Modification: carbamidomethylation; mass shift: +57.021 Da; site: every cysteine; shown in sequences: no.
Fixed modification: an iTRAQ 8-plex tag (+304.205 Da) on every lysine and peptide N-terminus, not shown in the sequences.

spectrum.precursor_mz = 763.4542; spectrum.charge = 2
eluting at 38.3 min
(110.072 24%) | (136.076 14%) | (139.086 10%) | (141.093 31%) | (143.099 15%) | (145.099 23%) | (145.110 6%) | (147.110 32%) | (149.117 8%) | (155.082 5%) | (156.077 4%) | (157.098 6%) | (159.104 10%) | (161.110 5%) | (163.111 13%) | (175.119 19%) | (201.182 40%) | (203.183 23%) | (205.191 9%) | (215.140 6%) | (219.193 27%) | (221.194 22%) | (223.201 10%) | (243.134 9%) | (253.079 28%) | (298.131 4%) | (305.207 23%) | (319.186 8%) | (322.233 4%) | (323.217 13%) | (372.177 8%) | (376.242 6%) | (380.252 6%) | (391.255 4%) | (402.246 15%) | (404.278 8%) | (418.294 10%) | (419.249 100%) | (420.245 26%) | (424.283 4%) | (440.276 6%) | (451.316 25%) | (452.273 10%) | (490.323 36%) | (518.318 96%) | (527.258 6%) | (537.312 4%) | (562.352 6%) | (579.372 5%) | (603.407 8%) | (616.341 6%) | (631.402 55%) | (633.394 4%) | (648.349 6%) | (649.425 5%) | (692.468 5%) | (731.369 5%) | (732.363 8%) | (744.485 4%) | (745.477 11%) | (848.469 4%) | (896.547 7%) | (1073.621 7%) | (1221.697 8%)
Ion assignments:
451.316 y1
420.245 b1
648.349 b3
848.469 b5
Potential peptides: {"DLDTVLNK": "90%"}
Molecular formula: C53[13C]14H116N16[15N]2O21
Calculated monoisotopic mass: 1524.8973 Da
Matched intensity: 6%
Backbone bonds with an ion: 4 of 7
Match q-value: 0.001
Organism: Penaeus vannamei
Precursor neutral mass: 1524.894 Da

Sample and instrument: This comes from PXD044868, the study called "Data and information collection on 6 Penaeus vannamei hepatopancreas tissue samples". The sample is from Penaeus vannamei. Sample conditions: material: hepatopancreas; treatment: white spot syndrome virus infection; time: 12 h post infection. Proteolytic enzyme: trypsin. What were the spectra measured on? Q Exactive HF.